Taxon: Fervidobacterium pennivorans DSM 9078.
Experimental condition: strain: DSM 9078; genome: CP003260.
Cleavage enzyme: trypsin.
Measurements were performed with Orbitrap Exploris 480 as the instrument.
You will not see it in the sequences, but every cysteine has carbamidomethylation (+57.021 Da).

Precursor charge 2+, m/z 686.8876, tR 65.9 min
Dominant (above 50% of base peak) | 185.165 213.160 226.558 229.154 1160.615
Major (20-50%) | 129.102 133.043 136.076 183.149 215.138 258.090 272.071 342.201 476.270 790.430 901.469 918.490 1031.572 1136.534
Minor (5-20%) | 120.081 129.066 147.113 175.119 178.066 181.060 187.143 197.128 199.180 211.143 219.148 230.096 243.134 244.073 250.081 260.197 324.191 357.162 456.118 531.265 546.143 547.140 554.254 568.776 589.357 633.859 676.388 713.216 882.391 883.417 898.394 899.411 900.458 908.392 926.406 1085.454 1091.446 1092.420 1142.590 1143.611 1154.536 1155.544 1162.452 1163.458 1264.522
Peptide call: VIEIQNSISELK
Assignment confidence: 99%
Calculated mass: 1371.7609 Da
Matched intensity: 38%
Cleavages seen: 9 of 11
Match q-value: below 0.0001
Protein: S-layer protein (Ferpe_0956, H9UC23)
Residues: 279-290
Species: Fervidobacterium pennivorans
Precursor neutral mass: 1371.761 Da
Ions assigned: 129.102 [y1-18], 147.113 [y1], 185.165 [a2], 213.160 [b2], 260.197 [y2], 324.191 [b3-18], 342.201 [b3], 476.270 [y4], 589.357 [y5], 676.388 [y6], 790.430 [y7], 901.469 [y8-17], 918.490 [y8], 1031.572 [y9], 1160.615 [y10]